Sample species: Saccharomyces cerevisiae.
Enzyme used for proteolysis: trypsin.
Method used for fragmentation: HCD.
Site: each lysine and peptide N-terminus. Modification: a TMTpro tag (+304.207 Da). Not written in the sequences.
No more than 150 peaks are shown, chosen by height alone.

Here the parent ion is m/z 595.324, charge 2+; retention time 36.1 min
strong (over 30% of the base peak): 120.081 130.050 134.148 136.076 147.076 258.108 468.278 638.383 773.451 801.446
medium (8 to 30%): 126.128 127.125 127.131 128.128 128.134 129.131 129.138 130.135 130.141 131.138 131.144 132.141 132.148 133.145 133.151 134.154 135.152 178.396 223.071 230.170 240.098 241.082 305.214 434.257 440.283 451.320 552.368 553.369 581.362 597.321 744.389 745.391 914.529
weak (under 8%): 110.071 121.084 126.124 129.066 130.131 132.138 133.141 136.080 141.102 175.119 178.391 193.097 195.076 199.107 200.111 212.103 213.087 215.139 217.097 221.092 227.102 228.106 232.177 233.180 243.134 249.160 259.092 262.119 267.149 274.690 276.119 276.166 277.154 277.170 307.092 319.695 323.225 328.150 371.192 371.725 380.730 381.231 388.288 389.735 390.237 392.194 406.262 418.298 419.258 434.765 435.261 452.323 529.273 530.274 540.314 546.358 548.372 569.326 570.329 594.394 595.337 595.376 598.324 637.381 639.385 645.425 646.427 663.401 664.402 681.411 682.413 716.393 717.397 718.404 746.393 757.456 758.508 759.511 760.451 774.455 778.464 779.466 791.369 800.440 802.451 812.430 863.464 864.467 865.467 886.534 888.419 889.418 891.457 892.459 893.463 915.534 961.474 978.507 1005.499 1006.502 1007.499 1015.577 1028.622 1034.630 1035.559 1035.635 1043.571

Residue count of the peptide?
Its length is 7 residues.

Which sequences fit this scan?
YLGYLEQ
Confidence: 0.98

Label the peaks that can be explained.
126.12 [reporter ion]; 126.13 [reporter ion]; 127.13 [reporter ion]; 127.13 [reporter ion]; 128.13 [reporter ion]; 128.13 [reporter ion]; 129.07 [y1-18]; 129.13 [reporter ion]; 129.14 [reporter ion]; 130.13 [reporter ion]; 130.14 [reporter ion]; 130.14 [reporter ion]; 131.14 [reporter ion]; 131.14 [reporter ion]; 132.14 [reporter ion]; 132.14 [reporter ion]; 132.15 [reporter ion]; 133.14 [reporter ion]; 133.15 [reporter ion]; 133.15 [reporter ion]; 134.15 [reporter ion]; 134.15 [reporter ion]; 135.15 [reporter ion]; 136.08 [imm. Y]; 147.08 [y1]; 193.10 [internal-GY-28]; 215.14 [internal-LE-28]; 221.09 [internal-GY]; 243.13 [internal-LE]; 249.16 [internal-YL-28]; 258.11 [y2-18]; 259.09 [y2-17]; 276.12 [y2]; 277.15 [internal-YL]; 305.21 [whole tag]; 371.19 [y3-18]; 440.28 [a1]; 468.28 [b1]; 581.36 [b2]; 638.38 [b3]; 639.39 [b3+i]; 773.45 [a4]; 774.46 [a4+i]; 801.45 [b4]; 802.45 [b4+i]; 886.53 [a5]; 914.53 [b5]; 915.53 [b5+i]; 1015.58 [a6]; 1043.57 [b6]

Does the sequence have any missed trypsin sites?
No, none.

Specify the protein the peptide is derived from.
Alpha-S1-casein (CSN1S1, P02662, Bos taurus), residues 106 to 112.